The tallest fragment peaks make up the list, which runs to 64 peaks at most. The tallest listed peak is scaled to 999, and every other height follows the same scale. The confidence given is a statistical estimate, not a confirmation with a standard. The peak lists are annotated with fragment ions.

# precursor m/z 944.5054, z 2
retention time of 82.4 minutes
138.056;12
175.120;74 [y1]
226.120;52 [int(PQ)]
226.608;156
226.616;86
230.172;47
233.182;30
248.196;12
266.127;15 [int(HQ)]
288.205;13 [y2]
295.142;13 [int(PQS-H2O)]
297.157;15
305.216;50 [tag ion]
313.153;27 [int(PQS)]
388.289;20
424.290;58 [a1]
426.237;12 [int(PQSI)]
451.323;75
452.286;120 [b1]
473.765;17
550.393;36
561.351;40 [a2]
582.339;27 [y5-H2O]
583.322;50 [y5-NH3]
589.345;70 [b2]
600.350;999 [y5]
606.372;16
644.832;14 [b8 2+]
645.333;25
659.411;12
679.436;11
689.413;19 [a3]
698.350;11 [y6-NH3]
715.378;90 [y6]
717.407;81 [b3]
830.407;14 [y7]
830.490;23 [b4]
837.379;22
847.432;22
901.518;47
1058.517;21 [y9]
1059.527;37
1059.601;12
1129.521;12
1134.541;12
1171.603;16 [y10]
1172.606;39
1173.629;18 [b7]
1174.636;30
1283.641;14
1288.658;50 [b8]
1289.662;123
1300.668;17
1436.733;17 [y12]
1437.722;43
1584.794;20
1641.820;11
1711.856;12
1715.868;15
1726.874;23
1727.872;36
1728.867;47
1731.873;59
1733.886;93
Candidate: [+304.2071]-FHQLDIDDPQSIR
Reliability: 0.99
Theoretical neutral mass: 1886.9811 Da | Precursor mass error: +8.0 ppm | Backbone bonds with an ion: 9 of 12 | Precursor neutral mass: 1886.996 Da | Residues the ladder does not order: D5-I6, P9-S11

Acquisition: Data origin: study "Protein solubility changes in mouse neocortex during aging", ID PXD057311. Sample species: Mus musculus. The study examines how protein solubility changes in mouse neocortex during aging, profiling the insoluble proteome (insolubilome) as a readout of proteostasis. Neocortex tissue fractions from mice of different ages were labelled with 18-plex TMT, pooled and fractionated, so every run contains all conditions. Recorded for this sample: run type: fraction series; material: neocortex; fraction: basic pH fraction 64. Digested with trypsin. Fragmentation by HCD; spectra measured on Orbitrap Exploris 480.